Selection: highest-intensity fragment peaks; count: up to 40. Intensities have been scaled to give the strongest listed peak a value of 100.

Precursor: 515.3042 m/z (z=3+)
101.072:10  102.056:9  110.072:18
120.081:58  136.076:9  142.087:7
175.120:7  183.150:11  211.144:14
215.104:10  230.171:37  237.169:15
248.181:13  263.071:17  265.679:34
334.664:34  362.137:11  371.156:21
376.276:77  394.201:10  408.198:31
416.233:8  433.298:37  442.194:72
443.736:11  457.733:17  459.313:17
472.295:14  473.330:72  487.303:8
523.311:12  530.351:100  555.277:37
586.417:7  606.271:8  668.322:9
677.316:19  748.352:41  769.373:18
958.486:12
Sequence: (+229.16)-SC(+57.02)EAAPLLPK(+229.16)
Reliability: secure
Alternatives: none
Mods: a TMT 6/10/11-plex tag on the N-terminus, carbamidomethylation on C2 and a TMT 6/10/11-plex tag on K10 | Monoisotopic mass: 1542.8845 Da | Precursor mass error: +4.0 ppm | Share of listed intensity explained: 31% | Bonds covered: 6 of 9 | Protein match: Immunity-related GTPase family M protein (Irgm, Q6AYC2) | Location: 7-16 | Species: Rattus norvegicus | Stretches of unproven order: S1-E3, P6-L7
Fragment ions:
| m/z | ion |
|---|---|
| 102.056 | imm E |
| 230.171 | tag ion |
| 237.169 | y2++ |
| 376.276 | y1+ |
| 473.330 | y2+ |
| 586.417 | y3+ |
| 606.271 | b3+ |
| 677.316 | b4+ |
| 748.352 | b5+ |
| 958.486 | b7+ |

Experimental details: This one is from Rattus norvegicus. Proteins were cut into peptides with trypsin. Recorded with HCD fragmentation (instrument: Q Exactive HF).